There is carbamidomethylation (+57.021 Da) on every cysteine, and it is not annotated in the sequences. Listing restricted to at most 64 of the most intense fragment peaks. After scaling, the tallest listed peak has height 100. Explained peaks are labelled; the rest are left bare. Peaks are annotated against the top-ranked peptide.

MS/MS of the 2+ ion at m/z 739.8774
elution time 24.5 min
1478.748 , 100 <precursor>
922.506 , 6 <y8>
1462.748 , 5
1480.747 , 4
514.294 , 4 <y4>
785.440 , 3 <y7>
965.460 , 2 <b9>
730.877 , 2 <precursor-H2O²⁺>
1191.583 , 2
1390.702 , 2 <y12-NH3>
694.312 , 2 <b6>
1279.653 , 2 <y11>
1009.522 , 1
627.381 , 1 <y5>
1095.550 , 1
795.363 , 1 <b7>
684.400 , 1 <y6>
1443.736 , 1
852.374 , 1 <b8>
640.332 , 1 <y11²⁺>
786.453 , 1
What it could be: {"AQDELHTGLPELR": 0.99}
Modifications: none; Formula: C63H103N19O22; Bonds covered: 6 of 12; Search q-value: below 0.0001; Observed mass: 1477.740 Da; Order not fixed by the main ion series: A1-Q2, D3-L5, P10-R13

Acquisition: Organism of origin: Periconia digitata. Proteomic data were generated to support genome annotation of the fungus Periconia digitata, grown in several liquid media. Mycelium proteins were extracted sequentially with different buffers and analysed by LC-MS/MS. Recorded for this sample: strain: Y3 (CNCM I-4278); material: mycelium. The proteins underwent trypsin digestion. Acquisition was done on timsTOF Pro.